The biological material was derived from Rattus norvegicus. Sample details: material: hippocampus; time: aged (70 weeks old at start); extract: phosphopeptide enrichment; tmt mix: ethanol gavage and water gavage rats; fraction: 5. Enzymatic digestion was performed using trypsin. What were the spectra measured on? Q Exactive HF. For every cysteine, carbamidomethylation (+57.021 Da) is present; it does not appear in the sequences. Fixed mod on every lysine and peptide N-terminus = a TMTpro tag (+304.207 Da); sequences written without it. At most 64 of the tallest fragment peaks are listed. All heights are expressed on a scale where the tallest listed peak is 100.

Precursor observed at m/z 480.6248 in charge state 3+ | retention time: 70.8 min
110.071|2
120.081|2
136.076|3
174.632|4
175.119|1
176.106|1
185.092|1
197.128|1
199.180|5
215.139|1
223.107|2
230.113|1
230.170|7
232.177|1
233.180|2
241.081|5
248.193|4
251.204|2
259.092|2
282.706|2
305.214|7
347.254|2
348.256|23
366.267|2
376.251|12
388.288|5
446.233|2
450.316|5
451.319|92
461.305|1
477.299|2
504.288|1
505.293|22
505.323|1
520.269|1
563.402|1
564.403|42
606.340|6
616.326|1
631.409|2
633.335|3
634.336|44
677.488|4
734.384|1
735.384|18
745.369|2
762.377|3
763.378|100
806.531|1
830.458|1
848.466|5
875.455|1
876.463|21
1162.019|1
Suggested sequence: AEEELIK
Confidence: 99%
Calculated monoisotopic mass: 1438.8528 Da; Precursor error: -0.2 ppm; Intensity explained: 85%; Backbone bonds with an ion: 6 of 6; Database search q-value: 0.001; Residues whose order the peaks leave open: none
Peak assignments: 241.081 [internal EE-H2O], 259.092 [internal EE], 282.706 [y2(2+)], 305.214 [whole tag], 348.256 [a1], 376.251 [b1], 451.319 [y1], 477.299 [a2], 505.293 [b2], 564.403 [y2], 606.340 [a3], 616.326 [b3-H2O], 634.336 [b3], 677.488 [y3], 735.384 [a4], 745.369 [b4-H2O], 763.378 [b4], 806.531 [y4], 848.466 [a5], 876.463 [b5]